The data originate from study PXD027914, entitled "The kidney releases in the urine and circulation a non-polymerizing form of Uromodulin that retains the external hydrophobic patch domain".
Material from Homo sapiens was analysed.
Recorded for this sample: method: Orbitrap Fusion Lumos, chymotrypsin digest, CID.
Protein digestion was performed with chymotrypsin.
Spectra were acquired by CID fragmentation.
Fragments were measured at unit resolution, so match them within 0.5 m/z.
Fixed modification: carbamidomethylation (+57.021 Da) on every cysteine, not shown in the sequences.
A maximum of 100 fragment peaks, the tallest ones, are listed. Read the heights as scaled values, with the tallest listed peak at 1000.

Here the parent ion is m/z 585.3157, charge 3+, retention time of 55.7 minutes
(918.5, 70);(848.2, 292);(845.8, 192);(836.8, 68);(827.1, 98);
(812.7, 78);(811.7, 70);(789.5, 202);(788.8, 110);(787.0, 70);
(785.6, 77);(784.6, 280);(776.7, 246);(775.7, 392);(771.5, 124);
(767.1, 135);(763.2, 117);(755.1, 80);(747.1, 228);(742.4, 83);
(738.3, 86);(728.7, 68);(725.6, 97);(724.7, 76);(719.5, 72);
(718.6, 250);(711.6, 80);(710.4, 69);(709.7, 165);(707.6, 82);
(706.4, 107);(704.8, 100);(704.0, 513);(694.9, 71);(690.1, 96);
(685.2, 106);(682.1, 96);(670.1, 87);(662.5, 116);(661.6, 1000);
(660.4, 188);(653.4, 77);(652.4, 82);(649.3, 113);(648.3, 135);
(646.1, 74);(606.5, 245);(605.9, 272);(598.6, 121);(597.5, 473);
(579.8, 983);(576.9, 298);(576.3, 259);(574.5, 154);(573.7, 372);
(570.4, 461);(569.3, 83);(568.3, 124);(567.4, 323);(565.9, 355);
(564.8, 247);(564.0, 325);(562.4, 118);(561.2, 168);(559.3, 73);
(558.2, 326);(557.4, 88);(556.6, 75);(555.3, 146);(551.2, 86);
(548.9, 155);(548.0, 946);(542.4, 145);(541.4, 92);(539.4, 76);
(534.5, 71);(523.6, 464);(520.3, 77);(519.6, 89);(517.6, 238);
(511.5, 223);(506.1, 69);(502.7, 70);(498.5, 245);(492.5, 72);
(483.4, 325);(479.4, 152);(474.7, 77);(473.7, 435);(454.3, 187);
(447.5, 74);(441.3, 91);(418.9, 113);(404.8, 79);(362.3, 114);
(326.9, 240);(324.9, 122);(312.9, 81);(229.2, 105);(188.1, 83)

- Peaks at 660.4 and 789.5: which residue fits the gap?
  Gap 129.1: glutamate (E), residue mass 129.0.

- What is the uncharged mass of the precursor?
  Neutral mass: 1752.925 Da; formula: (m/z − 1.00728) × 3.

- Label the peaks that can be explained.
    326.9 b5++
  362.3 b6++
  418.9 b7++
  483.4 b8++
  523.6 b4+
  548.0 b9++
  561.2 y5+
  597.5 b10++
  652.4 b5+
  660.4 y6+
  661.6 b11++
  706.4 b6-NH3+
  718.6 b12++
  747.1 b13++
  775.7 b14++
  789.5 y7+
  918.5 y8+

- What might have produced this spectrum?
  RRLPEAIEEVKNGGW (very strong)

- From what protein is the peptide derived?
  Glyoxylate reductase/hydroxypyruvate reductase (GRHPR, Q9UBQ7), residues 124 to 138.

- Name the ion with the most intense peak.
  At m/z 661.6: b11++, corresponding to the first 11 residues (RRLPEAIEEVK), charge 2+.

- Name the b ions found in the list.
  b4, b5, b6, b7, b8, b9, b10, b11, b12, b13 and b14.

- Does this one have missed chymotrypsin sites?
  Zero missed sites.